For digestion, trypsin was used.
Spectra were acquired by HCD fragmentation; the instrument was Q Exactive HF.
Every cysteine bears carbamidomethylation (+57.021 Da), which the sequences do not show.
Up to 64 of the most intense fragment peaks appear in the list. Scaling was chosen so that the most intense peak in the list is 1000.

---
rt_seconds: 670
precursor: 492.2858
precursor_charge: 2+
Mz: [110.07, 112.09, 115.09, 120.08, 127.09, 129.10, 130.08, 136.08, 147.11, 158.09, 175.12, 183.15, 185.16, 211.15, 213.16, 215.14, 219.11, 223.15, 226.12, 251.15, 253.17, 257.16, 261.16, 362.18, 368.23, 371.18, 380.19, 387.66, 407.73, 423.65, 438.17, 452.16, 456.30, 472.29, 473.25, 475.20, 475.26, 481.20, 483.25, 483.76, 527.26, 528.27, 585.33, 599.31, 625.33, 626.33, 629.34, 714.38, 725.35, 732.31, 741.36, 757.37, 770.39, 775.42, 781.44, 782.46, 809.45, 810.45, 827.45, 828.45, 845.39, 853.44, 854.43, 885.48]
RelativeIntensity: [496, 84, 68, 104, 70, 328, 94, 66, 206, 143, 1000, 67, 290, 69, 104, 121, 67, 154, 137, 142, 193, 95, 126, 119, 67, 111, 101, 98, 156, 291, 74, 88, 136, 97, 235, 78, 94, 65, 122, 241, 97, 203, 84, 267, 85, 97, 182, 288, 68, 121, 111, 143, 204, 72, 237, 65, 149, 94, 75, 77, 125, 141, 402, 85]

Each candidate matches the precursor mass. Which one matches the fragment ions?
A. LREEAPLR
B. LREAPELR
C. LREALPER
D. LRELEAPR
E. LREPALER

(A)
A count of matched b and y ions gives 7 for A, 4 for B, 4 for C, 4 for D and 4 for E.

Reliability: 99%
What each peak is:
* 175.12 = y1
* 714.38 = y6
* 599.31 = b5
* 528.27 = b4
* 253.17 = b2-NH3
* 809.45 = b7
* 158.09 = y1-NH3
* 853.44 = y7-NH3
* 456.30 = y4
* 585.33 = y5
* 112.09 = Imm-R-NH3
* 368.23 = y3-NH3